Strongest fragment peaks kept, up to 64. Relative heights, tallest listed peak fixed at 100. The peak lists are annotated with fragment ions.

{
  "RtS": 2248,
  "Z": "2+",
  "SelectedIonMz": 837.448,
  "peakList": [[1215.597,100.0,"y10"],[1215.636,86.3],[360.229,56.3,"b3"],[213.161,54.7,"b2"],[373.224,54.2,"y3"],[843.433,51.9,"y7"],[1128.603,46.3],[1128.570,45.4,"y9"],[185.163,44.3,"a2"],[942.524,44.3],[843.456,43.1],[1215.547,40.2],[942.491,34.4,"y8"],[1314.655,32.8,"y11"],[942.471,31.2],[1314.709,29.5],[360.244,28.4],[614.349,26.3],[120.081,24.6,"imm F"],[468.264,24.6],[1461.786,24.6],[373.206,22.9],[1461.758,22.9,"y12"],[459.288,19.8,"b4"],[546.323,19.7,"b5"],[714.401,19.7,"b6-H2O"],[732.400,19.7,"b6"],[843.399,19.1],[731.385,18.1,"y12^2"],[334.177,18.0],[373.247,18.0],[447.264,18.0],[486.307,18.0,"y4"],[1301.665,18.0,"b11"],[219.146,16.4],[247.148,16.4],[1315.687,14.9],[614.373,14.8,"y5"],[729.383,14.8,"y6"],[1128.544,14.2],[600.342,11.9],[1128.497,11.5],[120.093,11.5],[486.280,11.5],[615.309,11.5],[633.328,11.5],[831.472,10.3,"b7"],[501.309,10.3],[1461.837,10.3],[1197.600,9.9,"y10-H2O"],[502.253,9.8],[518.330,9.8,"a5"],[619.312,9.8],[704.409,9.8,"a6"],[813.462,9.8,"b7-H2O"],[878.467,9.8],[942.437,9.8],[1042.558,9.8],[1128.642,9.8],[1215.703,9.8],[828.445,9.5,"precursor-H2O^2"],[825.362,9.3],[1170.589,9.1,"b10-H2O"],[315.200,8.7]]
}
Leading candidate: LVFVSWVNDQLPTR
Reliability: firm, 99%
Lower-ranked matches: nothing close
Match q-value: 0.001
Protein: ADF-H domain-containing protein (T265_03429, A0A074ZSE7)
Residues: 173-186
Precursor neutral mass: 1672.881 Da

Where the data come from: The biological material was derived from Opisthorchis viverrini. Vesicles from adult fluke culture medium purified by ultracentrifugation and an iodixanol gradient; trypsin shaving, sonication cargo release, Triton/SDS membrane solubilisation; in-gel digestion (5 slices); Eksigent nanoLC C18, TripleTOF 6600, positive mode, information-dependent acquisition. Conditions of this sample: material: 120k extracellular vesicles from adult worm excretory/secretory products; medium: RPMI 1640 with 1% glucose; extract: surface peptides (trypsin shaving). Enzymatic digestion was performed using trypsin. Tandem mass spectra were obtained on TripleTOF 6600.